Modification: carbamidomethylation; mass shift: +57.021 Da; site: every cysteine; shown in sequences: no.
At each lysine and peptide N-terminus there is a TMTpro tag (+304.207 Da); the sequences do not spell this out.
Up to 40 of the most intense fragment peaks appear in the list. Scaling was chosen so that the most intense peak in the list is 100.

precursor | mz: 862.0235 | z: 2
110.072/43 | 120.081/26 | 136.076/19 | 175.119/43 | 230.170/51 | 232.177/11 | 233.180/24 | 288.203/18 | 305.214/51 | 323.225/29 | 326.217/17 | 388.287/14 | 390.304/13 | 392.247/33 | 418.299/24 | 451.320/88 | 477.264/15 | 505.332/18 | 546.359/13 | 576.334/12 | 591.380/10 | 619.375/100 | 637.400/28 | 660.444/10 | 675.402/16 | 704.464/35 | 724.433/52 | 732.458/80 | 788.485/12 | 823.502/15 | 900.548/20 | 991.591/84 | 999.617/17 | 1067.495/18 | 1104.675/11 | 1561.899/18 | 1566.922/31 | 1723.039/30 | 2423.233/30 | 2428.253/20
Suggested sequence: LSNLPGWSLK
Assignment confidence: secure, 99%
Modified residues: only the fixed ones; Molecular formula: C68[13C]14H133N15[15N]4O20; Precursor error: -0.1 ppm; Bond coverage: 5 of 9; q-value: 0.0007; Protein's organism: Homo sapiens
What each peak is:
intact tag	305.214
a(1)	390.304
b(1)	418.299
y(1)	451.320
b(2)	505.332
a(3)	591.380
b(3)	619.375
a(4)	704.464
b(4)	732.458
y(6)	991.591
y(7)	1104.675
precursor	1723.039

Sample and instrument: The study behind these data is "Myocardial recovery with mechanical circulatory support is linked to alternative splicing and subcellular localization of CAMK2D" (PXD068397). The sample originates from Homo sapiens. The proteins underwent trypsin digestion. The mass spectrometer used for acquisition was Q Exactive HF-X. Where isotope peaks gave a fragment's charge, it was converted to its singly charged m/z.